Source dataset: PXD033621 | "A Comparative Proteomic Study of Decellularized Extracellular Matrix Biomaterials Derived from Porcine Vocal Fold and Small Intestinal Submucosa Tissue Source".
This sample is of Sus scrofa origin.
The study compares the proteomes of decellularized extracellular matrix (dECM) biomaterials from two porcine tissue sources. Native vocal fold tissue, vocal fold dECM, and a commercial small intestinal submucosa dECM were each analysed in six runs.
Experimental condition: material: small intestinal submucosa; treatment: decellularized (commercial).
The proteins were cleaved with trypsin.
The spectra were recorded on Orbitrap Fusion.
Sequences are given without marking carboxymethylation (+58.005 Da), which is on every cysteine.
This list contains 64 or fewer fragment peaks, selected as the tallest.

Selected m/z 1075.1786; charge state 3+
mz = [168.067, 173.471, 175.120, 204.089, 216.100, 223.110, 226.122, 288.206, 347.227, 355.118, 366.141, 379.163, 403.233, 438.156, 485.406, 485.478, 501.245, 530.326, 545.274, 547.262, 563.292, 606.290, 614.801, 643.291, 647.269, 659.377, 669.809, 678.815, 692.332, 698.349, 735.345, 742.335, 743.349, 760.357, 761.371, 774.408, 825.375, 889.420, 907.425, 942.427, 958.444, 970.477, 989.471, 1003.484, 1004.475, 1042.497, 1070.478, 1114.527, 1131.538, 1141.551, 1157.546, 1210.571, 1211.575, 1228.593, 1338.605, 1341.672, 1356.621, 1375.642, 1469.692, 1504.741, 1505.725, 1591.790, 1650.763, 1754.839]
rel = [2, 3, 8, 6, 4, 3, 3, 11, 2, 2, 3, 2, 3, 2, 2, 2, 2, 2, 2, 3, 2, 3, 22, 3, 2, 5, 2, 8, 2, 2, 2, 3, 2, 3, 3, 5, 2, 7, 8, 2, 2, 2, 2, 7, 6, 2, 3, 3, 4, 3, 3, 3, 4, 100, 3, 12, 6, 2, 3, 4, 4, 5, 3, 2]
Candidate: SQTSQDLFSYQALYSYIPQNDDELELR (confident, 99%)
PTMs: none | Calculated mass: 3222.4993 Da | Precursor error: +4.5 ppm | Matched intensity: 67% | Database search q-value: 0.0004 | Measured neutral mass: 3222.514 Da | Residues the ladder does not order: S1-Q2, T3-D6, S9-A12, N20-D21, E23-E25
Fragment assignments: 1228.59 is y10+, 614.80 is y10++, 1341.67 is y11+, 288.21 is y2+, 175.12 is y1+, 907.43 is b8+, 1003.48 is y8+, 1356.62 is b12+, 1591.79 is y13+, 774.41 is y6+, 659.38 is y5+, 1504.74 is y12+, 1211.58 is y10-NH3+, 1131.54 is y9+, 216.10 is b2+, 226.12 is int PQ, 1469.69 is b13+, 1210.57 is y10-H2O+, 760.36 is b7+, 1338.61 is b12-H2O+, 606.29 is y10-NH3++, 742.34 is b7-H2O+, 1754.84 is y14+, 379.16 is int SYQ, 647.27 is b6+